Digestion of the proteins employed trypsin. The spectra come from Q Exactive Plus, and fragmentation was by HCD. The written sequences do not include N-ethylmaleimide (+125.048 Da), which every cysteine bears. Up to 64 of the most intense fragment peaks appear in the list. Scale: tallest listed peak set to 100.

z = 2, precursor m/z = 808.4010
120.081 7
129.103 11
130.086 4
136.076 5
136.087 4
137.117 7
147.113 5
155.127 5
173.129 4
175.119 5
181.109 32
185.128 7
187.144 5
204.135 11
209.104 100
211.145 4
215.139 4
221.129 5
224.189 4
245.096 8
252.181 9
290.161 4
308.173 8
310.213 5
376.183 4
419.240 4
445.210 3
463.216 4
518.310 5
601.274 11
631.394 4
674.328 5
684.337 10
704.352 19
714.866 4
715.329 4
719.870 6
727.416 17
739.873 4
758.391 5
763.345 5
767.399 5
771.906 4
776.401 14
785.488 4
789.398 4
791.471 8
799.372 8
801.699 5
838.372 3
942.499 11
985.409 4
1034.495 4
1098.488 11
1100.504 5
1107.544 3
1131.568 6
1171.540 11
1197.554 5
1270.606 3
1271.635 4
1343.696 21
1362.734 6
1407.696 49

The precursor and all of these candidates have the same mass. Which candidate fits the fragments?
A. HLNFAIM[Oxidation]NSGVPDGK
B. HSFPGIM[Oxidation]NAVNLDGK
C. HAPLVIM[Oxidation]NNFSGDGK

Answer: C

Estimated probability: 99%
Peak labels:
- 147.11: y1
- 204.14: y2
- 376.18: y4
- 463.22: y5
- 838.37: y8
- 985.41: y9
- 1098.49: y10
- 1197.55: y11
- 1407.70: y13
- 704.35: y13^2
- 739.87: y14^2
- 209.10: b2
- 419.24: b4
- 518.31: b5
- 631.39: b6
- 129.10: y1-H2O
- 130.09: y1-NH3
- 1034.50: y10-CH4SO
- 1343.70: y13-CH4SO
- 181.11: a2
- 776.40: prec-CH4SO^2
- 211.15: int. PL
- 310.21: int. PLV
- 120.08: imm. F